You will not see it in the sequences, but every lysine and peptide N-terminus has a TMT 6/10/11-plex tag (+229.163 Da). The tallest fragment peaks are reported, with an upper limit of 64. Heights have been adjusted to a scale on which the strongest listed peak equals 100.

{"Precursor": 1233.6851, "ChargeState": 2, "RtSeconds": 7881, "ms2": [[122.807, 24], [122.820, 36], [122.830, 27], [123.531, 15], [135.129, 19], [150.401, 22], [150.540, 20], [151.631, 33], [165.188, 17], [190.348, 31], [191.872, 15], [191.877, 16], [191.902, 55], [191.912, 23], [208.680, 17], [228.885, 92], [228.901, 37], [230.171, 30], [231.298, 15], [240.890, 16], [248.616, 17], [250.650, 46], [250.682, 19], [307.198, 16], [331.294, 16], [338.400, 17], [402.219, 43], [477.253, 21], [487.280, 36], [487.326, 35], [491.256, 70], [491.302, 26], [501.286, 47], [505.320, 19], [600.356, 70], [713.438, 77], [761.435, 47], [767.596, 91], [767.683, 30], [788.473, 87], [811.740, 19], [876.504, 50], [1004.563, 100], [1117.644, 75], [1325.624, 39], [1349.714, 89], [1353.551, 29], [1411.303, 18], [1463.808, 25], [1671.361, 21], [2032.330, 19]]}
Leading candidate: GDVVIYQIPTYAEPSVEK (0.99)
PTMs: only the fixed ones; Chemical formula: C108[13C]8H182N22[15N]2O34; Monoisotopic mass: 2465.3459 Da; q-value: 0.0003; Protein match: Galactofuranosyltransferase (E6L36_09460, A0A508YXQ4); Position in protein: 62-79; Species: Lacticaseibacillus rhamnosus; Observed mass: 2465.356 Da
Ions assigned:
* 230.171 = cleaved tag
* 402.219 = b2
* 501.286 = b3
* 505.320 = y2
* 600.356 = b4
* 713.438 = b5
* 788.473 = y5
* 876.504 = b6
* 1004.563 = b7
* 1117.644 = b8
* 1349.714 = y10

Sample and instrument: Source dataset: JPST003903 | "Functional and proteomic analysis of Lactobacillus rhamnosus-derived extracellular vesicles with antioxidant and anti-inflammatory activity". This one is from Lacticaseibacillus rhamnosus. Digestion was done with trypsin. Frag. method: HCD.